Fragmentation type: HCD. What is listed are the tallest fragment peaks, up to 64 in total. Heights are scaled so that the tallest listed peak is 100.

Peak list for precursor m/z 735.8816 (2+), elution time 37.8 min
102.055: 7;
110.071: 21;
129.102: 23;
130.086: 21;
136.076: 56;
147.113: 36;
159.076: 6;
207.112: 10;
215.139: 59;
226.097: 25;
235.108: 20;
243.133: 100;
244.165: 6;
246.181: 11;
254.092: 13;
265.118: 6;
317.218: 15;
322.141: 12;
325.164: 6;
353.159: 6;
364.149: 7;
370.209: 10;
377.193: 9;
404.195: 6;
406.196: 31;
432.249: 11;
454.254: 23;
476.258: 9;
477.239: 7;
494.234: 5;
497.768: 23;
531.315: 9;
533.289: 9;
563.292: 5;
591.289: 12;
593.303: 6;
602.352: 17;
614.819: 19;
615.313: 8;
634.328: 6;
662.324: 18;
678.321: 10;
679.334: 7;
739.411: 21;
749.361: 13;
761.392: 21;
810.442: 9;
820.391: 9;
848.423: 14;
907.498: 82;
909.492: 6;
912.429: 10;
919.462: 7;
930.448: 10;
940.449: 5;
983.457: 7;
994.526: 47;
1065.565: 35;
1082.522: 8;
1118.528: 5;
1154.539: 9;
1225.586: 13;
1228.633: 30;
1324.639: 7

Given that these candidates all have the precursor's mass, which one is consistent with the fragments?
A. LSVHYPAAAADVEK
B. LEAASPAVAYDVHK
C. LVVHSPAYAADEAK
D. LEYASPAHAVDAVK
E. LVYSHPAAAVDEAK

The answer is D. The number of matched b and y ions is 3 for A, 8 for B, 3 for C, 25 for D and 3 for E.

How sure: secure, 99%
Identified fragments: 102.055 imm E, 110.071 imm H, 129.102 y1-H2O, 130.086 y1-NH3, 136.076 imm Y, 147.113 y1, 159.076 int AS, 207.112 int YA-CO, 215.139 a2, 235.108 int YA, 243.133 b2, 246.181 y2, 317.218 y3, 322.141 int YAS, 364.149 int EYA, 370.209 y7++, 377.193 int PAHA, 406.196 b3, 432.249 y4, 454.254 y9++, 476.258 int PAHAV, 477.239 b4, 497.768 y10++, 531.315 y5, 533.289 y11++, 591.289 int PAHAVD, 602.352 y6, 614.819 y12++, 679.334 y13++, 739.411 y7, 810.442 y8, 907.498 y9, 940.449 b9, 994.526 y10, 1065.565 y11, 1154.539 b11, 1225.586 b12, 1228.633 y12, 1324.639 b13